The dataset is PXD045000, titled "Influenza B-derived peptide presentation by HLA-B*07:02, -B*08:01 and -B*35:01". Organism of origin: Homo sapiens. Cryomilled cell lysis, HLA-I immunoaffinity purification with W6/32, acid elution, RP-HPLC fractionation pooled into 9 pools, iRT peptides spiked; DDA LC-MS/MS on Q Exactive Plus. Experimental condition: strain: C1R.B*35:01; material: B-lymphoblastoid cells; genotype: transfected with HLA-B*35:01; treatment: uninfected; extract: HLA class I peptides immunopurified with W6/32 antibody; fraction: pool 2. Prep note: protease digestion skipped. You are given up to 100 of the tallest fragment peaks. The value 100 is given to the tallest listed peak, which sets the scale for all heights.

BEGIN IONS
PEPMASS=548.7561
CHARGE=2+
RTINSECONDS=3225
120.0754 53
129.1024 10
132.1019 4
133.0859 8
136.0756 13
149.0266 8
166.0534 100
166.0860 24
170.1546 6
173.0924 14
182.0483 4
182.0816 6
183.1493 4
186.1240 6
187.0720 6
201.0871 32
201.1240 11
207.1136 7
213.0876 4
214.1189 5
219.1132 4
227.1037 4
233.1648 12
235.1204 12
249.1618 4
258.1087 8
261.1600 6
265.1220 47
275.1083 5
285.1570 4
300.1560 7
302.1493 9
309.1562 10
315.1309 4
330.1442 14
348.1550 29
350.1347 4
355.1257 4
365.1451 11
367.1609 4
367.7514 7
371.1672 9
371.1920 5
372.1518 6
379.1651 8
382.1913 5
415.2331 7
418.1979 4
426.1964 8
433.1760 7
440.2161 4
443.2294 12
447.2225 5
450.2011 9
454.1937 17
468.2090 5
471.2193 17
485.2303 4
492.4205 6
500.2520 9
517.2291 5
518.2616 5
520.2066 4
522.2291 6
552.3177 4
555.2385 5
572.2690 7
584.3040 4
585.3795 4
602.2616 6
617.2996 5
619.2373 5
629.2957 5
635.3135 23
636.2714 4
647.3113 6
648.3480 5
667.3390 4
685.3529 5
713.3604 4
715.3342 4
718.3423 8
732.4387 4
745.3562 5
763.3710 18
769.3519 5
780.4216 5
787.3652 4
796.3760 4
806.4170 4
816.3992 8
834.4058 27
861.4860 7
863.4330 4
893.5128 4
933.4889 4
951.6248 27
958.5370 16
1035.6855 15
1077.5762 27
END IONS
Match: EAFLGEANVM[Oxidation] (0.99)
PTMs: oxidation on M10; Chemical formula: C47H73N11O17S; Monoisotopic mass: 1095.4907 Da; Cleavages seen: 8 of 9; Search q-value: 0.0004; From protein: Tyrosine-protein kinase Blk (BLK, P51451); Residues: 279-288; Protein's organism: Homo sapiens; Order not fixed by the main ion series: E1-A2
Fragment annotation:
y1	166.0534
y2	265.1220
y3	379.1651
y4	450.2011
y6	636.2714
b2	201.0871
b3	348.1550
b5	518.2616
b7	718.3423
y2-CH4SO	201.1240
y4-NH3	433.1760
y6-CH4SO	572.2690
y6-NH3	619.2373
y7-CH4SO	685.3529
b3-H2O	330.1442
b4-H2O	443.2294
b5-H2O	500.2520
b6-H2O	629.2957
a2	173.0924
internal GEA	258.1087
internal ANV	285.1570
internal LGE	300.1560
internal EAN	315.1309
internal LGEA	371.1920
internal GEAN	372.1518
internal FLGE	447.2225